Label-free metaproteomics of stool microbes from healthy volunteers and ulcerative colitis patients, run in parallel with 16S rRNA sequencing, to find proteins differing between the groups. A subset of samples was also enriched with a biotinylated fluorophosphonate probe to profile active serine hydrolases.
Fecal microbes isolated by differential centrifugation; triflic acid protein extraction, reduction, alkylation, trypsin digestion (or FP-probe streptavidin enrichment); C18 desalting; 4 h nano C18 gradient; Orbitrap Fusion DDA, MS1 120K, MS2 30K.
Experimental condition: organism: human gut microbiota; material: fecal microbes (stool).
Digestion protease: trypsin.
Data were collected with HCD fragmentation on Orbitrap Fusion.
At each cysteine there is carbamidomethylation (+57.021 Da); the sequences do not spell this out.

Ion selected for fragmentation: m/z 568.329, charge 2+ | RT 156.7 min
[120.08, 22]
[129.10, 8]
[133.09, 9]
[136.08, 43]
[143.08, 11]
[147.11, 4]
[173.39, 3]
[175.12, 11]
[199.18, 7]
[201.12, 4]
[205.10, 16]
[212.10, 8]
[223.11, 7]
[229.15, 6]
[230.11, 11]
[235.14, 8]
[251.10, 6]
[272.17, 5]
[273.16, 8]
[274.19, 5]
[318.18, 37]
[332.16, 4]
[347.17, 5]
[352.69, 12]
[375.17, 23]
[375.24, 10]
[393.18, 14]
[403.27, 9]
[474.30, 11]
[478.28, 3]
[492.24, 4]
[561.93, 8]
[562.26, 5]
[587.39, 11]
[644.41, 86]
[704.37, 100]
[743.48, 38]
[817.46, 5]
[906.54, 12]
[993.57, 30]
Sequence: (+43.01)-VSYVGLVTVR
Estimated probability: 0.85
Modified residues: carbamylation on the N-terminus
Elemental formula: C51H86N14O15
Calculated mass: 1134.6397 Da
Backbone bonds with an ion: 9 of 9
Precursor neutral mass: 1134.643 Da
Order taken from the database: none
Annotation: 644.41 (y6), 136.08 (Y immonium), 743.48 (y7), 993.57 (y9), 375.17 (b3-H2O), 393.18 (b3), 906.54 (y8), 143.08 (b1), 230.11 (b2), 175.12 (y1), 474.30 (y4), 587.39 (y5), 375.24 (y3), 212.10 (b2-H2O), 223.11 (internal SY-CO), 251.10 (internal SY), 274.19 (y2), 492.24 (b4), 201.12 (internal VT)